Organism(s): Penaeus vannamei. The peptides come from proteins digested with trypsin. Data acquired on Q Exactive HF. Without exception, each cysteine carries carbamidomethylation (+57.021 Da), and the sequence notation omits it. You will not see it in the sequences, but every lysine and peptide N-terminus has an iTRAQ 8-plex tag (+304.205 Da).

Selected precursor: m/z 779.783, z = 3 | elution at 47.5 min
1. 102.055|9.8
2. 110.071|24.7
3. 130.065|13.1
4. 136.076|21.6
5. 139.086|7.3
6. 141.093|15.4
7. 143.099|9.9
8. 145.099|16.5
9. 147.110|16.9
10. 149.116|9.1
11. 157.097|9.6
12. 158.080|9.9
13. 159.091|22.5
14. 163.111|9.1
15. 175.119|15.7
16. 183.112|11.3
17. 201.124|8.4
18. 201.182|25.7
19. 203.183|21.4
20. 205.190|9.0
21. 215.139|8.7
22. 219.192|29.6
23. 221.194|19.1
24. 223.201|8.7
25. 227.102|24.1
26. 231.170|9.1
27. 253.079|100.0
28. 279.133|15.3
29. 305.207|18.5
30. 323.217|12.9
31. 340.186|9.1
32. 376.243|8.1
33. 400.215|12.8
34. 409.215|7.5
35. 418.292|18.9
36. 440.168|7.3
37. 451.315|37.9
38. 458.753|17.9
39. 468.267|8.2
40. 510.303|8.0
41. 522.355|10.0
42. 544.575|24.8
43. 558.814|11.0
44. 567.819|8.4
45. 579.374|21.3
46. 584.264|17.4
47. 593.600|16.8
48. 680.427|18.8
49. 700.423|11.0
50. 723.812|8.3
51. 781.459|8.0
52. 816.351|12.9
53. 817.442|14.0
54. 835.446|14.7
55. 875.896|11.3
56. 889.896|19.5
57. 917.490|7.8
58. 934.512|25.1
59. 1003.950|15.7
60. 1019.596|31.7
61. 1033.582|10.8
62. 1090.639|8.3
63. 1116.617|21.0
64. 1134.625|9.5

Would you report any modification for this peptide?
None to report.

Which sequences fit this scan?
LDNTSVVTIAPELTGAK
Confidence: firm

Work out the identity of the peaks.
m/z 102.06: imm. E
m/z 340.19: PEL internal
m/z 418.29: b1
m/z 451.32: y1
m/z 510.30: y7++
m/z 522.36: y2
m/z 579.37: y3
m/z 680.43: y4
m/z 817.44: b5-H2O
m/z 835.45: b5
m/z 917.49: b6-NH3
m/z 934.51: b6
m/z 1019.60: y7
m/z 1033.58: b7
m/z 1090.64: y8
m/z 1116.62: b8-H2O
m/z 1134.63: b8